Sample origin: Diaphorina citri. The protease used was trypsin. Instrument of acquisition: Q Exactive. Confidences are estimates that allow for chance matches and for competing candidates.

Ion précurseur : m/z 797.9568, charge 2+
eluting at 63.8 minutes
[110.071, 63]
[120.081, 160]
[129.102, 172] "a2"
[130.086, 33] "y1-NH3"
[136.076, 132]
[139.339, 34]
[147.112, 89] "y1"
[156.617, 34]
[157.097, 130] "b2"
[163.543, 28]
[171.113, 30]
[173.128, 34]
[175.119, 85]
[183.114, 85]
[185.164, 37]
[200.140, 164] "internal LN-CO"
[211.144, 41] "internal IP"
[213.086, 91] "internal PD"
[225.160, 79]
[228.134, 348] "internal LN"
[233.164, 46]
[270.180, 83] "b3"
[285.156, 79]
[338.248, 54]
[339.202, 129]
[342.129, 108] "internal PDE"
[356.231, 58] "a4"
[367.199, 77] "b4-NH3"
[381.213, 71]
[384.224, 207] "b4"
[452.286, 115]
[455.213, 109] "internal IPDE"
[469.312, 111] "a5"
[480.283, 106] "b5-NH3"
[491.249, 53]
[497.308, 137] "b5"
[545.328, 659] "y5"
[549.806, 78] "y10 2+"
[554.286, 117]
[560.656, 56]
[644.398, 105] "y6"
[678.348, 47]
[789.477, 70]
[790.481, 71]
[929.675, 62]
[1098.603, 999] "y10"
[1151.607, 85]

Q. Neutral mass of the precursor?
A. It is 1593.899 Da, since (m/z − 1.00728) × 2 gives that value.

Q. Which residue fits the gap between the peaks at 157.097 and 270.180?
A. Gap 113.083: leucine or isoleucine (L/I), residue mass 113.084.

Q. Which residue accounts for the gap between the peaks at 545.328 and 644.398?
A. Spacing 99.070 -> valine (V), residue mass 99.068.

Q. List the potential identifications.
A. GVLNIPDEIVPSTLK
Estimated confidence: confident

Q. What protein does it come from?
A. 40S ribosomal protein S10-like (LOC103519819, Q0PXY1), residues 78 to 92.

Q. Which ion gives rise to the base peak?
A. What appears at m/z 1098.603 is y10, namely the last 10 residues (PDEIVPSTLK), charge 1+.

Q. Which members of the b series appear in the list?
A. b2, b3, b4 and b5.